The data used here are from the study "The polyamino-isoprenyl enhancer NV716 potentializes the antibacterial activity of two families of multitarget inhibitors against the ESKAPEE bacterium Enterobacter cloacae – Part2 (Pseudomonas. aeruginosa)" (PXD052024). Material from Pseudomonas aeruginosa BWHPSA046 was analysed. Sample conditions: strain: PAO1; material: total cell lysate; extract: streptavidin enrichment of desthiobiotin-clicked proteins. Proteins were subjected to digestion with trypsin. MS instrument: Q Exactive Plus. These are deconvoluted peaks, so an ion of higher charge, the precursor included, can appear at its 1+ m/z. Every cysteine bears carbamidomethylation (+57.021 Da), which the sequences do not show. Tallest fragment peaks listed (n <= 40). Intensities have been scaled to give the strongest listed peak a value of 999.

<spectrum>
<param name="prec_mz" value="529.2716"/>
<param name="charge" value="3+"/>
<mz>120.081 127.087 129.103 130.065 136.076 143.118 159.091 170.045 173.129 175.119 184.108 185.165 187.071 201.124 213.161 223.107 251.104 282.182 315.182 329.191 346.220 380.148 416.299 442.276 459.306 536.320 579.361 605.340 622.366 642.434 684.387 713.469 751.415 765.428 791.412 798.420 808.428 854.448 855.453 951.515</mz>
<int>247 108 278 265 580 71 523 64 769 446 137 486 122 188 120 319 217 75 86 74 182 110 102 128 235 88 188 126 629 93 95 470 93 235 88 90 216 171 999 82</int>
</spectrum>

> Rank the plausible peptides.
IVSYEWGEYIK[+43.0058]R, 0.90

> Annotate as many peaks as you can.
- 175.119: y1+
- 346.220: y2+
- 459.306: y3+
- 622.366: y4+
- 751.415: y5+
- 808.428: y6+
- 213.161: b2+
- 329.191: y2-NH3+
- 442.276: y3-NH3+
- 605.340: y4-NH3+
- 791.412: y6-NH3+
- 282.182: b3-H2O+
- 185.165: a2+
- 187.071: GE internal
- 223.107: SY-CO internal
- 251.104: SY internal
- 380.148: SYE internal
- 136.076: imm. Y
- 159.091: imm. W

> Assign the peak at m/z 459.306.
m/z 459.306 corresponds to y3+, i.e. the last 3 residues (IKR), charge 1+.

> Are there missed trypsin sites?
Count: 0.

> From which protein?
Dipeptide-binding protein (PA4500, Q9HVS1), residues 407 to 418.

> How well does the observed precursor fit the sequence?
From the calculated m/z, 529.2718, an error of -0.4 ppm follows.